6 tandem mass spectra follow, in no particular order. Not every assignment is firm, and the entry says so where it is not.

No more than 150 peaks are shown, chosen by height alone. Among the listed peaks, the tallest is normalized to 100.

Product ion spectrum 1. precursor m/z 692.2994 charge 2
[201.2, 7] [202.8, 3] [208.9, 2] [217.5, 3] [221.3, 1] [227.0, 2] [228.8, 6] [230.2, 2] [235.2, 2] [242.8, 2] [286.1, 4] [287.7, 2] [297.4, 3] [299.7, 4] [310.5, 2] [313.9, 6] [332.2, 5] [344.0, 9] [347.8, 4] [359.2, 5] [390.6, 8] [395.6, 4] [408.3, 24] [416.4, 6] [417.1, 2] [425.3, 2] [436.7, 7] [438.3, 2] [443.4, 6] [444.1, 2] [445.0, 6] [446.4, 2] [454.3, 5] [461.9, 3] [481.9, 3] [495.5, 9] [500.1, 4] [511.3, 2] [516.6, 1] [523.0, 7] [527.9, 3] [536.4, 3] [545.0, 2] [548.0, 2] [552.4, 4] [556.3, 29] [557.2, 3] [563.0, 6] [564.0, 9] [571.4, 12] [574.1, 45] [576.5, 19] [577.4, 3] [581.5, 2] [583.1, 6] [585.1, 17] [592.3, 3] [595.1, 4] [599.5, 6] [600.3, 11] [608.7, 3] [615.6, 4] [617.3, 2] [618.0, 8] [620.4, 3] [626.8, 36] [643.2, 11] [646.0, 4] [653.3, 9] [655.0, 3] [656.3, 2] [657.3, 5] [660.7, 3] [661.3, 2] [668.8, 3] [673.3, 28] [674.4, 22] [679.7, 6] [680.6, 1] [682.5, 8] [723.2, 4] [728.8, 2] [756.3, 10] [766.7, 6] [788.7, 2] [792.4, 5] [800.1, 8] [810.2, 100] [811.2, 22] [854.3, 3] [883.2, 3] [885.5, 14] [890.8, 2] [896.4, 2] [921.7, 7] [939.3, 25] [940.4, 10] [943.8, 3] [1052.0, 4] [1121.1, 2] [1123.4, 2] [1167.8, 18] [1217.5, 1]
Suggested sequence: TDDLEPEAHDEL
Est. probability: 0.95
Runners-up: none close
Chemical formula: C57H86N14O26 | Error: +0.3 ppm | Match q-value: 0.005
Peak assignments: 313.9: b3-H2O; 445.0: b4; 556.3: b5-H2O; 557.2: b5-H2O isotope; 574.1: b5; 626.8: b11^2+; 643.2: a6; 653.3: b6-H2O; 800.1: b7; 810.2: y7; 811.2: y7 isotope; 939.3: y8; 940.4: y8 isotope; 1123.4: b10

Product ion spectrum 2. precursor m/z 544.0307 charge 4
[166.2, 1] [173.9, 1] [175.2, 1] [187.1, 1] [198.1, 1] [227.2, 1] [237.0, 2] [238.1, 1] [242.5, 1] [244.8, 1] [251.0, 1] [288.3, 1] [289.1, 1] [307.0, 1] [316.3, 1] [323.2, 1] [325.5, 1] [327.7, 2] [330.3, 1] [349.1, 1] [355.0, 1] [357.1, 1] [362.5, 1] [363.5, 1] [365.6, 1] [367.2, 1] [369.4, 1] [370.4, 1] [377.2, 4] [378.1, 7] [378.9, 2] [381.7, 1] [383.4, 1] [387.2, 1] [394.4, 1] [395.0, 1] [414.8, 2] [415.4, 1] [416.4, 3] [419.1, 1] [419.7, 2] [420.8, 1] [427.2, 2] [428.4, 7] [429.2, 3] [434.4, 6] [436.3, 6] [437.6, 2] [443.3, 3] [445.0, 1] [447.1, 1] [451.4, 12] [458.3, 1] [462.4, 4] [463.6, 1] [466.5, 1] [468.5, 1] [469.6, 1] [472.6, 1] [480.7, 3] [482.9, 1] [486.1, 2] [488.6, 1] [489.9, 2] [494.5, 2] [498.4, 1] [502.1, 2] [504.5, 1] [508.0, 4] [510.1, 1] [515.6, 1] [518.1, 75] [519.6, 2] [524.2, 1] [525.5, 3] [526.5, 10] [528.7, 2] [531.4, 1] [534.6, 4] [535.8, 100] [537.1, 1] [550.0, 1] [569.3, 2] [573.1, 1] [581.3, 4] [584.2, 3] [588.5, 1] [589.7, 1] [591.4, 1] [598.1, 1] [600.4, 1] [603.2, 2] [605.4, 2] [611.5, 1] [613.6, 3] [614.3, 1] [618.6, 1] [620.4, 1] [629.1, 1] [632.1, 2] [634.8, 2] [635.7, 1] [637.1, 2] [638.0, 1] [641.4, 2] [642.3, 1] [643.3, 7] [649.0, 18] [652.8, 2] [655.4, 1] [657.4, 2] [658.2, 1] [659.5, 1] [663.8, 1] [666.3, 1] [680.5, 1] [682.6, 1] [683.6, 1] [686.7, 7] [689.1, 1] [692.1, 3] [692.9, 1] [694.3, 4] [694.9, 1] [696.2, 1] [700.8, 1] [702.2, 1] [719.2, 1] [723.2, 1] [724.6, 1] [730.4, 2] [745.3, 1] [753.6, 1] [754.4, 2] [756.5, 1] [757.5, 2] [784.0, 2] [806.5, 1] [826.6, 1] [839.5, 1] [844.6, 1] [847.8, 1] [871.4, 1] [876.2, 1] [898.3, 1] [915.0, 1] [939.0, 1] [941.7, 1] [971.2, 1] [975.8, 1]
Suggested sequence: not identified

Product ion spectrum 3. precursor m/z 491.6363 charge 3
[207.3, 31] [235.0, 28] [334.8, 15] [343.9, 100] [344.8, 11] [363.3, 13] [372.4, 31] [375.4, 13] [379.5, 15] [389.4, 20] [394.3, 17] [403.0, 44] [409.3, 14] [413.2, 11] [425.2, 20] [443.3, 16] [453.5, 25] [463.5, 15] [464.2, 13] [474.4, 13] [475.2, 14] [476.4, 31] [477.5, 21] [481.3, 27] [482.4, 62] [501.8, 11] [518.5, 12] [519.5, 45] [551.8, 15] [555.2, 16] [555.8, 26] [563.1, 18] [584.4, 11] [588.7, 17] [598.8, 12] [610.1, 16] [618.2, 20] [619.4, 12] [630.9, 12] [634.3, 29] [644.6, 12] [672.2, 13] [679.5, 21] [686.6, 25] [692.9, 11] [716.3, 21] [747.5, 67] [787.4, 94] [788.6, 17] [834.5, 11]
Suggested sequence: LGPHLVVAPLSTLR
Est. probability: 0.50
Runners-up: none close
Peak assignments: 343.9: y6^2+; 379.5: y7^2+; 389.4: y3; 394.3: b8^2+; 403.0: y11^3+; 476.4: y4; 518.5: b5; 686.6: y6; 787.4: b8; 788.6: b8 isotope

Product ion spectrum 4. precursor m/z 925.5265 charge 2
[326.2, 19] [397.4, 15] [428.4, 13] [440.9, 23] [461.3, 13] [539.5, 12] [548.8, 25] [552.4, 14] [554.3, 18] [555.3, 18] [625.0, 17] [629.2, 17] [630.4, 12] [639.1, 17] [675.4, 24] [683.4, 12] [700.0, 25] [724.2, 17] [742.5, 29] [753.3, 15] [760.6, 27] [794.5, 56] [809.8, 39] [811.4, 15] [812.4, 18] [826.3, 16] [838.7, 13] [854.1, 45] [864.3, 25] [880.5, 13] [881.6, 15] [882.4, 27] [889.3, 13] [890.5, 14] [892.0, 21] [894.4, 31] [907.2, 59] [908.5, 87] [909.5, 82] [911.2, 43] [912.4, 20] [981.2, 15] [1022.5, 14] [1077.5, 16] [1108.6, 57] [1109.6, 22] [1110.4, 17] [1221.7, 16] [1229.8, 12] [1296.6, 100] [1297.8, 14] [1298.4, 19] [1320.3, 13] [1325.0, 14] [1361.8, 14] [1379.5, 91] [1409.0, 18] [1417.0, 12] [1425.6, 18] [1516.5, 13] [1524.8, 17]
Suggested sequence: LLVVEPFITYGFPNLK
Est. probability: 0.90
Runners-up: none close
Chemical formula: C92H140N18O22 | Error: -0.3 ppm | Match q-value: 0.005
Peak assignments: 326.2: b3; 554.3: b5; 675.4: y6; 812.4: y14^2+; 911.2: b8; 912.4: b8 isotope; 1296.6: y11; 1361.8: b12-H2O; 1379.5: b12; 1425.6: y12; 1524.8: y13

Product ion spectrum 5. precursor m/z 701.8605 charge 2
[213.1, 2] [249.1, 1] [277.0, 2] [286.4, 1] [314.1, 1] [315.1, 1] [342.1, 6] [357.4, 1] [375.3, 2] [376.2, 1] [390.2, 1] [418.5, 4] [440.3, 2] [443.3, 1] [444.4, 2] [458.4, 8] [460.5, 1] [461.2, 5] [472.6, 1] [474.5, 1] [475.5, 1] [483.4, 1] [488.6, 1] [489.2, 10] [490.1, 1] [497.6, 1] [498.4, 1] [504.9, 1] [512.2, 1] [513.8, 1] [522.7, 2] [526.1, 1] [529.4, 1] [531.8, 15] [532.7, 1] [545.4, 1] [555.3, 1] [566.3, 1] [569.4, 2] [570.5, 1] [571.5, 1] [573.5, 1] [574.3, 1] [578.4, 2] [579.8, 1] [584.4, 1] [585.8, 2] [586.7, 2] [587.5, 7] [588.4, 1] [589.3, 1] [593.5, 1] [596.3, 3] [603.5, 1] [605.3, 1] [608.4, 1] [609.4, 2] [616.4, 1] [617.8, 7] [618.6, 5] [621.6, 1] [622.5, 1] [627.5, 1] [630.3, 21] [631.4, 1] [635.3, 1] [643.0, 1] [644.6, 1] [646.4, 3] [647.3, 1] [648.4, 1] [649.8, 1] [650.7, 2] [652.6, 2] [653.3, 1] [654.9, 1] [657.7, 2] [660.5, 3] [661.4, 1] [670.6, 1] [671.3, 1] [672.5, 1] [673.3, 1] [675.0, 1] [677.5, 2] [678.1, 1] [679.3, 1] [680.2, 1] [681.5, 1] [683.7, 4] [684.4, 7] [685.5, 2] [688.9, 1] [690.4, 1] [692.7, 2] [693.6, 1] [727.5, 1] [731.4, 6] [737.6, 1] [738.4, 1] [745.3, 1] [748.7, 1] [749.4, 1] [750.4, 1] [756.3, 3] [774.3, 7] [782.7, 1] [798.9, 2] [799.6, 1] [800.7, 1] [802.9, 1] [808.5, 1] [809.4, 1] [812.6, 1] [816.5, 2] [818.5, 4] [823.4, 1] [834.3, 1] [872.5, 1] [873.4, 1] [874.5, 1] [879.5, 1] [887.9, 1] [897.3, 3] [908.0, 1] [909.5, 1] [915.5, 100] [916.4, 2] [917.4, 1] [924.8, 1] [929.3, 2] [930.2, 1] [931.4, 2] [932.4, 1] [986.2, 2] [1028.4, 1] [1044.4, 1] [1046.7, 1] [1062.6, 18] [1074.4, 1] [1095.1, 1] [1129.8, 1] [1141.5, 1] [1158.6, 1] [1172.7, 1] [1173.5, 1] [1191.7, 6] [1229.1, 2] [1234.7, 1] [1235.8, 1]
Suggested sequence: not identified

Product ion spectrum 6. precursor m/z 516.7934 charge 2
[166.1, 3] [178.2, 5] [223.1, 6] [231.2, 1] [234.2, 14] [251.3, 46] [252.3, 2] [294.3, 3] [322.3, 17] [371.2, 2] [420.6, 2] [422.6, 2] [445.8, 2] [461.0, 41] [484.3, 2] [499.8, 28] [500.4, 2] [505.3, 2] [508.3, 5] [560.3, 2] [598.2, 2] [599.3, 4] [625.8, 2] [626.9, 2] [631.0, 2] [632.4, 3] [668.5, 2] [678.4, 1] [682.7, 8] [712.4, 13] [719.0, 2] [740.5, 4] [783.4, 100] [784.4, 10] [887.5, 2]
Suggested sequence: unassigned

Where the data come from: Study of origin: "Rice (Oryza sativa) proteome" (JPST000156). Taxonomy: Oryza sativa. Cleavage enzyme: trypsin. The mass spectrometer used for acquisition was LTQ Orbitrap. Low-resolution MS/MS; allow 0.5 m/z on fragment masses.